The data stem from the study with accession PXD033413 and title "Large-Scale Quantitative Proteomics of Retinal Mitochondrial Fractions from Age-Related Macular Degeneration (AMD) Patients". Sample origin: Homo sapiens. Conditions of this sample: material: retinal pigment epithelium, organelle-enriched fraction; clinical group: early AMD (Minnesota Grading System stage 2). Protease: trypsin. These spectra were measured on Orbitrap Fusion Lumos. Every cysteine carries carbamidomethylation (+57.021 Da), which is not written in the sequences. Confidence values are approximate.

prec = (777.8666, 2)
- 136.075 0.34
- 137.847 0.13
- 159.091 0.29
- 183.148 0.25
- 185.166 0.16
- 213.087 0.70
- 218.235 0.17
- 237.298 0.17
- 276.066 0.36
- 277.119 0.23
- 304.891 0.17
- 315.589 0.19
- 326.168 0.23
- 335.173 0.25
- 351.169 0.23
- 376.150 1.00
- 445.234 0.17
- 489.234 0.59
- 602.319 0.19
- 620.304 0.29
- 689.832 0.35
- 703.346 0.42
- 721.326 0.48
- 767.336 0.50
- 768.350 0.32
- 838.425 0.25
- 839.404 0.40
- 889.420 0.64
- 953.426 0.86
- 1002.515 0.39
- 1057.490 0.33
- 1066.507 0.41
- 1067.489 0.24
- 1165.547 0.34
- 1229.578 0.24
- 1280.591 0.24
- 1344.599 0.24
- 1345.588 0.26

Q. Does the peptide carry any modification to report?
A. Yes: oxidation on M7.

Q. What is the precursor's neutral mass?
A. Evaluating 2 × (m/z − 1.00728) gives 1553.719 Da.

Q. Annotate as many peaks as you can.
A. 376.150 (int. PDY) | 953.426 (y(8)) | 889.420 (y(8)-CH4SO) | 489.234 (b(4)) | 767.336 (y(7)) | 721.326 (y(12)^2) | 703.346 (y(7)-CH4SO) | 1066.507 (y(9)) | 136.075 (imm. Y) | 159.091 (imm. W) | 620.304 (y(6)) | 183.148 (a(2)) | 335.173 (y(3)) | 1344.599 (y(11)) | 1280.591 (y(11)-CH4SO) | 1229.578 (y(10)) | 326.168 (b(3)) | 602.319 (b(5))

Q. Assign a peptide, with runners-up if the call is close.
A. {"IPDYLWM[Oxidation]GLDGMK": "95%"}